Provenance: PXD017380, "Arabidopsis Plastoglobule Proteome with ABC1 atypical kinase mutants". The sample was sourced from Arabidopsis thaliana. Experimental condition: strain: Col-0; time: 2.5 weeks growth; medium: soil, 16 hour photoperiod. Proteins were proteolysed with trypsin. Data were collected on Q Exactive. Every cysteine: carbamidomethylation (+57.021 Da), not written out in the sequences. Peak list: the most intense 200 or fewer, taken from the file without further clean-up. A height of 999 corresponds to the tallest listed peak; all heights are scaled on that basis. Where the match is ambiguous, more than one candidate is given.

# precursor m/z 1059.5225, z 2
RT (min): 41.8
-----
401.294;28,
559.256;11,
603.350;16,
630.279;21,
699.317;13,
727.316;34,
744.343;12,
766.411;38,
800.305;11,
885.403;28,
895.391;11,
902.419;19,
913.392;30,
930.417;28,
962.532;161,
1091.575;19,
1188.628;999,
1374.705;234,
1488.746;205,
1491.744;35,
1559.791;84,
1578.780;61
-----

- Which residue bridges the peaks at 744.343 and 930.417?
  Taking the difference yields 186.074, in agreement with tryptophan (W), residue mass 186.079.

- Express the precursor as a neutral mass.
  2117.030 Da, obtained as 2 × (m/z − 1.00728).

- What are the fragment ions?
  y5 = 603.350, y6 +Y = 766.411, y8 +PV = 962.532, y9 +E = 1091.575, y10 +P = 1188.628, y11 +W = 1374.705, y12 +N = 1488.746, y13 +A = 1559.791, b5 = 559.256, b7 +AN = 744.343, b8 +W = 930.417, b7-NH3 = 727.316, b8-NH3 = 913.392, a8 = 902.419

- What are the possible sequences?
  LGLDCANWPEPVYSDLLR
Certainty: high, 99%
Other possibilities: none close